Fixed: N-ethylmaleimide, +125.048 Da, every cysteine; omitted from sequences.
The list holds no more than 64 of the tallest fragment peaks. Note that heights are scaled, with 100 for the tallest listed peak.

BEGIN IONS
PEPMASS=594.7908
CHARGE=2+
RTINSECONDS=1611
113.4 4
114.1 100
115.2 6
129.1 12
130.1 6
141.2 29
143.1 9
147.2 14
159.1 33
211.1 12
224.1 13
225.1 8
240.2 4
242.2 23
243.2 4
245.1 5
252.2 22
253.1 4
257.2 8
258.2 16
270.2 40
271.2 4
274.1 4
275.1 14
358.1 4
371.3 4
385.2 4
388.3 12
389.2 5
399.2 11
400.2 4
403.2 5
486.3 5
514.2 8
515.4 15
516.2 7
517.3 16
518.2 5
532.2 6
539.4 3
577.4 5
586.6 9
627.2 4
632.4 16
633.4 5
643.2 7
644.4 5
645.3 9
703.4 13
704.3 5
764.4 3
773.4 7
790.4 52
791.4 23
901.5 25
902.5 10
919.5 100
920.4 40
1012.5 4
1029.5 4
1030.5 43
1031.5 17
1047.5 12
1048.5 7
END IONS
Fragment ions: 147.2 [y1], 275.1 [y2], 388.3 [y3], 517.3 [y4], 632.4 [y5], 703.4 [y6], 790.4 [y7], 919.5 [y8], 1047.5 [y9], 270.2 [b2], 399.2 [b3], 486.3 [b4], 129.1 [y1-H2O], 257.2 [y2-H2O], 258.2 [y2-NH3], 901.5 [y8-H2O], 1029.5 [y9-H2O], 1030.5 [y9-NH3], 515.4 [y9-H2O 2+], 252.2 [b2-H2O], 114.1 [a1], 242.2 [a2], 400.2 [b3 isotope], 518.2 [y4 isotope], 633.4 [y5 isotope], 704.3 [y6 isotope], 791.4 [y7 isotope], 920.4 [y8 isotope], 1031.5 [y9-NH3 isotope], 1048.5 [y9 isotope]
Top hit: (ac)-VQESADELQK
Certainty: highly likely
Competing matches: n/a
Mods: acetylation on the N-terminus
Elemental formula: C49H81N13O21
Monoisotopic mass: 1187.5670 Da
Precursor mass error: +0.0 ppm
Intensity explained: 73%
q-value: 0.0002
Protein: ADP-ribosylation factor 5 (ARF5, P84085)
Species: Homo sapiens
Observed mass: 1187.567 Da
Stretches of unproven order: none

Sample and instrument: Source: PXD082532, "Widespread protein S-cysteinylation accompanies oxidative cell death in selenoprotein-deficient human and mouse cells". The study covers Homo sapiens and Mus musculus. enzyme=trypsin. MS/MS on Orbitrap Fusion Lumos, fragmentation by HCD. Fragment m/z values are accurate only to about 0.5.